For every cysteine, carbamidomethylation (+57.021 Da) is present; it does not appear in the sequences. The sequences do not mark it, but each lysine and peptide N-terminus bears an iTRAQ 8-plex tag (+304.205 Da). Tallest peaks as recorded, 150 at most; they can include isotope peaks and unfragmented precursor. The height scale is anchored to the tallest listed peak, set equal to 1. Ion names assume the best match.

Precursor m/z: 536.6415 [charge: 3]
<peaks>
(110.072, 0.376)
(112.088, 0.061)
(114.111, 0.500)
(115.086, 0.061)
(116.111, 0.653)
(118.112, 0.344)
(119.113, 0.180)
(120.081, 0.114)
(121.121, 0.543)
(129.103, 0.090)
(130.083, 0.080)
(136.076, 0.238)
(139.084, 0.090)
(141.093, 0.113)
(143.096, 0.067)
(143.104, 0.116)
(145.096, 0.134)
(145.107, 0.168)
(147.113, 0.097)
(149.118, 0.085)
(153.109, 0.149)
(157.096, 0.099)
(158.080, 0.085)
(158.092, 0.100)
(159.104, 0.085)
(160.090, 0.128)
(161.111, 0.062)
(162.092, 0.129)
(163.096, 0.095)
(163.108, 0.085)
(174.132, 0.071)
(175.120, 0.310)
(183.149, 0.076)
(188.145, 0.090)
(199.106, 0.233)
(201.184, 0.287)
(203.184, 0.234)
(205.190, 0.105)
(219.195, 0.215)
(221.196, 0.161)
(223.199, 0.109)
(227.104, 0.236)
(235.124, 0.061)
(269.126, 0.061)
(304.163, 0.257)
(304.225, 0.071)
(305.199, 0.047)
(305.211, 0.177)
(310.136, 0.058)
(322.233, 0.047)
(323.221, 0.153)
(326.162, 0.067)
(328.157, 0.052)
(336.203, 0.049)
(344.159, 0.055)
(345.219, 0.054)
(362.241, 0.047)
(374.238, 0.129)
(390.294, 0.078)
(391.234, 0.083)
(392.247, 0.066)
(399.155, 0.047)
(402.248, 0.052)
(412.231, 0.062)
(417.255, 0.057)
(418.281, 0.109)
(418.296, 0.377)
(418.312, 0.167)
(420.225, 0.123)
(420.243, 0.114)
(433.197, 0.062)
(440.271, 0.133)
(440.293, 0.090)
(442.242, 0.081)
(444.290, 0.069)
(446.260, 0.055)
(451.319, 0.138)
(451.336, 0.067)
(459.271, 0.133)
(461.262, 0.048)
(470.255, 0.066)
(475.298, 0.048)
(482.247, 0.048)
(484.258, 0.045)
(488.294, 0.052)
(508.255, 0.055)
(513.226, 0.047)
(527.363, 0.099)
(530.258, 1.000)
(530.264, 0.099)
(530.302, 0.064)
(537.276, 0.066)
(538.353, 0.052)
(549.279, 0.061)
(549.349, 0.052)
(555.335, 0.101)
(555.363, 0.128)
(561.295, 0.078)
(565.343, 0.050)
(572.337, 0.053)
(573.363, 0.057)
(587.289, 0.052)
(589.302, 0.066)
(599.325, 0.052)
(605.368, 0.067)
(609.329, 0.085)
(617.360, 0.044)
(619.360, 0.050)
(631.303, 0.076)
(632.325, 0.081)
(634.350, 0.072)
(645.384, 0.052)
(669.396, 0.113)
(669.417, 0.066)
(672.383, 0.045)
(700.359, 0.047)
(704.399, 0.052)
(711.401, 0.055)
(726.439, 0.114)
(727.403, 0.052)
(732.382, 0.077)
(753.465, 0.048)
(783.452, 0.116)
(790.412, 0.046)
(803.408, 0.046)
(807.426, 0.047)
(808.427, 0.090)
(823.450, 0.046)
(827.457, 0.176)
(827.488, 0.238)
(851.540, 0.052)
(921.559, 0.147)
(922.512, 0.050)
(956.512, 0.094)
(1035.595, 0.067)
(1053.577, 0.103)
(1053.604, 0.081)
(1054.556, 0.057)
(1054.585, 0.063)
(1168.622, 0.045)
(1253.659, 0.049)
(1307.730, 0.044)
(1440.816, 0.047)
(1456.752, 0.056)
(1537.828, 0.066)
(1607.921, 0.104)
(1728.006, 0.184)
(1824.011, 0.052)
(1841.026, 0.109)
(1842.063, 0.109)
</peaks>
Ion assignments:
y1 +R: 175.120
y4 +GGI: 402.248
y5 +G: 459.271
y7 +PL: 669.396
y8 +G: 726.439
y9 +T: 827.488
y10 +E: 956.512
y11 +P: 1053.577
b1 +I: 418.296
b2 +H: 555.363
b4++ +PE: 391.234
b6++ +TG: 470.255
y1-NH3: 158.092
y5-NH3: 442.242
y6-NH3: 555.335
b6-H2O++: 461.262
a1: 390.294
a2: 527.363
precursor: 1607.921
immonium H: 110.072
immonium R-NH3: 112.088
tag reporter: 114.111
tag reporter: 116.111
tag reporter: 118.112
tag reporter: 119.113
tag reporter: 121.121
y11 isotope: 1054.585
Proposed peptides:
- IHPETGPLGGGIR (very high, 99%)
Modifications: only the fixed ones
Chemical formula: C64[13C]7H118N21[15N]O20
Precursor mass error: -4.4 ppm
Share of listed intensity explained: 30%
Bond coverage: 9 of 12
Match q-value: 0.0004
Protein: Sema domain-containing protein (UBA7, A0ABI7ZKW7)
Location: 848-860
Neutral mass: 1606.903 Da

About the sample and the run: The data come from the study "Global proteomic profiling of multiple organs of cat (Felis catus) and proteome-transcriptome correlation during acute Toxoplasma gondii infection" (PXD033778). Taxon: Felis catus. The sample: time: 7 days post-infection. The digestion used trypsin. Tandem mass spectra were obtained on TripleTOF 5600.